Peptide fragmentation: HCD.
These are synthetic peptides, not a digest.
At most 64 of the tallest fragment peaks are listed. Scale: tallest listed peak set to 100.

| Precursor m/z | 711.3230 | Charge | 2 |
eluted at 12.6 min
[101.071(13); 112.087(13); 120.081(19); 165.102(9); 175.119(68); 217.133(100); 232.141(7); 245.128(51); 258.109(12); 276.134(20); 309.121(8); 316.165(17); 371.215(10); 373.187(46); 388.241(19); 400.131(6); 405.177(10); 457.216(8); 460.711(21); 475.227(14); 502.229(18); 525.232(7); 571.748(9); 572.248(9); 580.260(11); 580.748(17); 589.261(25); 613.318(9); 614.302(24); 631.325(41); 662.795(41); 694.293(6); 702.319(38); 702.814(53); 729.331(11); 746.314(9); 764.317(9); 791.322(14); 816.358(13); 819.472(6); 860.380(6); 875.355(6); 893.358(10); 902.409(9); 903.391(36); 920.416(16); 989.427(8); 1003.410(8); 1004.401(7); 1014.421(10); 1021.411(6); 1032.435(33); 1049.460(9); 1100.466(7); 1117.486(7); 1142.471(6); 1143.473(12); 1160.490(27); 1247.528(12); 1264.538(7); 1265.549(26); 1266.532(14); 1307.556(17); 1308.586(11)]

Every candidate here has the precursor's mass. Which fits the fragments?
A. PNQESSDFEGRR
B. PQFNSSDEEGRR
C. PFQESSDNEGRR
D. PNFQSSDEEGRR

C: PFQESSDNEGRR. The matched b and y ions number 4 for A, 7 for B, 14 for C and 4 for D.

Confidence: confident, 99%
Marked peaks:
imm(Q)	101.071
imm(R-NH3)	112.087
imm(F)	120.081
y1	175.119
a2	217.133
b2	245.128
internal QE	258.109
internal FQ	276.134
y3-NH3	371.215
b3	373.187
y3	388.241
internal FQE	405.177
internal NEGR	457.216
y8++	460.711
b4	502.229
y9++	525.232
y10-H2O++	580.260
y10-NH3++	580.748
b5	589.261
y5-H2O	613.318
y5-NH3	614.302
y5	631.325
y11++	662.795
precursor-H2O++	702.319
precursor-NH3++	702.814
y6-NH3	729.331
b7	791.322
y7-NH3	816.358
y8-H2O	902.409
y8-NH3	903.391
y8	920.416
y9-NH3	1032.435
y9	1049.460
y10-NH3	1160.490
b11	1247.528
y11-NH3	1307.556